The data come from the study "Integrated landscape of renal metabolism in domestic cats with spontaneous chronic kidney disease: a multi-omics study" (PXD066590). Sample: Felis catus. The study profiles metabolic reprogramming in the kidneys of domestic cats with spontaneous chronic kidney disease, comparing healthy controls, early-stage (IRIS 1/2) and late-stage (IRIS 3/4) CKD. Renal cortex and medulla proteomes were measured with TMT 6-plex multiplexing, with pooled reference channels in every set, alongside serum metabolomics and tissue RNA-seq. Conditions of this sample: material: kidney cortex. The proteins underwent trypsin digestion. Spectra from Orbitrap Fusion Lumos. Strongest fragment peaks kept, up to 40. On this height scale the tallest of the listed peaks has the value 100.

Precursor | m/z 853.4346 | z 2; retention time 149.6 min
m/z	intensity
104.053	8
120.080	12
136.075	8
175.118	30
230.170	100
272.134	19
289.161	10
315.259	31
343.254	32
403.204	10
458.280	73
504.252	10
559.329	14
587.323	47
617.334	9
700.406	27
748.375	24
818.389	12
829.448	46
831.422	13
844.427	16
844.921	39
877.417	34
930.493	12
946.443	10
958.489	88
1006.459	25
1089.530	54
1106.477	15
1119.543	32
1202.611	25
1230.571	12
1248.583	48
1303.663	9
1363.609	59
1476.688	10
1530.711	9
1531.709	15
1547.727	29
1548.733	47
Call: [TMT6plex]-IDELEEMLTNNR
Match confidence: very strong
Other possibilities: none
Formula: C68[13C]4H121N18[15N]O26S
Error: -0.5 ppm
Intensity explained: 84%
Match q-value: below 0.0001
From protein: NADH dehydrogenase [ubiquinone] iron-sulfur protein 2, mitochondrial (NDUFS2, A0ABI7XYQ6)
Organism: Felis catus
Order not fixed by the main ion series: none
Peaks accounted for: whole tag 230.170 | b6 958.489 | b2 458.280 | y11 1363.609 | b7 1089.530 | y10 1248.583 | b3 587.323 | b5 829.448 | p-17^2 844.921 | y7 877.417 | b1 343.254 | y9 1119.543 | a1 315.259 | y1 175.118 | b4 700.406 | b8 1202.611 | y8 1006.459 | y6 748.375 | y2-17 272.134 | p-18^2 844.427 | a3 559.329 | a6 930.493 | y10-18 1230.571 | y3 403.204 | y2 289.161 | y4 504.252 | y5 617.334 | b9 1303.663 | imm M 104.053